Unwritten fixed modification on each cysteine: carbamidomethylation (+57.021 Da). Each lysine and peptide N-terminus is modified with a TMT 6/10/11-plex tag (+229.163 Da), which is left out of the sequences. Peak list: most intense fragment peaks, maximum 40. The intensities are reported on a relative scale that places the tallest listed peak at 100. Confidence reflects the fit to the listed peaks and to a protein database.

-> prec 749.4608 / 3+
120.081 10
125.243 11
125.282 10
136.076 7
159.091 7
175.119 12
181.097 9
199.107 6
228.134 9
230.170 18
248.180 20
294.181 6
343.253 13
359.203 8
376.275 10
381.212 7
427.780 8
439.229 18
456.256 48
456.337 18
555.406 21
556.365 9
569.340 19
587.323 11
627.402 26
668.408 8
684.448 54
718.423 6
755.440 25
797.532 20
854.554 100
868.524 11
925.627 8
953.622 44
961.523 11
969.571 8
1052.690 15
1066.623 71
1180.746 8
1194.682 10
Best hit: LIIDLGVVQPTLSVLPPSR
Probability correct: 99%
Alternative assignments: none close
Theoretical neutral mass: 2245.3612 Da
Precursor error: -0.3 ppm
Intensity explained: 76%
Bonds covered: 16 of 18
Fragment matches: 854.554 b6, 1066.623 y10, 684.448 b4, 456.256 y4, 953.622 b7, 755.440 y7, 797.532 b5, 569.340 y5, 439.229 y4-NH3, 230.170 whole tag, 456.337 b2, 1052.690 b8, 343.253 b1, 175.119 y1, 868.524 y8, 1194.682 y11, 228.134 internal VQ, 181.097 internal PT-H2O, 359.203 y3, 668.408 y6, 969.571 y9, 1180.746 b9, 925.627 a7, 199.107 internal PT
Looks chimeric with: VAVGAPCCELGWVLFSPR, charge 3, m/z 749.73; its peaks: 556.365 b4, 627.402 b5, 718.423 y6, 961.523 y8

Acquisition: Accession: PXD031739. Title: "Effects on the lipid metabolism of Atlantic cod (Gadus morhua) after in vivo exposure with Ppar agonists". The material is from Gadus morhua. Liver lysed in urea, trypsin digested, TMT 10-plex labelled, high-pH reversed-phase fractionated into 8 fractions, 2-hour nano-LC gradient, Q Exactive HF. Experimental condition: material: liver. Digestion of the proteins employed trypsin. The spectra were recorded with HCD fragmentation.